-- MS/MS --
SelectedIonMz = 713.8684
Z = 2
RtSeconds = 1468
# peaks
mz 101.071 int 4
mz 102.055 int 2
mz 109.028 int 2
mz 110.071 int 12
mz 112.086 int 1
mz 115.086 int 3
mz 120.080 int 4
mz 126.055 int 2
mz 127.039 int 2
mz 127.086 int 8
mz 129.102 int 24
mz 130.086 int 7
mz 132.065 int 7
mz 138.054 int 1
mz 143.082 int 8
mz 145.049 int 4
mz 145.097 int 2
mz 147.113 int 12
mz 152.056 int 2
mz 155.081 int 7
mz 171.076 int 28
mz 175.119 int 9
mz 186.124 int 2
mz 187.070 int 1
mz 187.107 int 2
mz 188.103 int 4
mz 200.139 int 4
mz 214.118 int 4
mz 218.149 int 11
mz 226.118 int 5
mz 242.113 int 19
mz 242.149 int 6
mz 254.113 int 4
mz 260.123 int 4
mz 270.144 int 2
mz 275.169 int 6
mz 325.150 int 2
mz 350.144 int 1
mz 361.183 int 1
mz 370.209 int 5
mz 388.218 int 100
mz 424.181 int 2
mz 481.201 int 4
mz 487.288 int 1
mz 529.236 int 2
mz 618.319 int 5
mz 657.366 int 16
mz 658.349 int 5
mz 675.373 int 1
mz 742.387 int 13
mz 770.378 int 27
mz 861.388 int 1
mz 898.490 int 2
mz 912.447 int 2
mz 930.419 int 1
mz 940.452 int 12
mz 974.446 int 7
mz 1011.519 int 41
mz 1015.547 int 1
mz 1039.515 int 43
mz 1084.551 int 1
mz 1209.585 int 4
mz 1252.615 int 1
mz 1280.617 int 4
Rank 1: GERGEAGIP(ox)GVP(ox)GAK
How sure: medium, 75%
Assignments:
  102.055 imm E
  112.086 imm R-NH3
  129.102 y1-H2O+
  130.086 y1-NH3+
  143.082 P(ox)G-CO internal
  147.113 y1+
  171.076 P(ox)G internal
  187.070 b2+
  200.139 y2-H2O+
  218.149 y2+
  242.113 P(ox)GA internal
  242.149 AGI internal
  270.144 P(ox)GV internal
  275.169 y3+
  370.209 y4-H2O+
  388.218 y4+
  487.288 y5+
  529.236 b5+
  657.366 y7+
  742.387 a8+
  770.378 b8+
  898.490 y10+
  912.447 a10+
  940.452 b10+
  1011.519 a11+
  1039.515 b11+
  1084.551 y12+
  1209.585 b13+
  1280.617 b14+

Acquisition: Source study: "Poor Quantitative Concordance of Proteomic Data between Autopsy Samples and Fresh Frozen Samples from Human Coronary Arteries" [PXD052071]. Material from Homo sapiens was analysed. Sample conditions: material: left anterior descending coronary artery, proximal segment. Proteolysis was carried out with trypsin. Instrument: Q Exactive HF (fragmentation by HCD).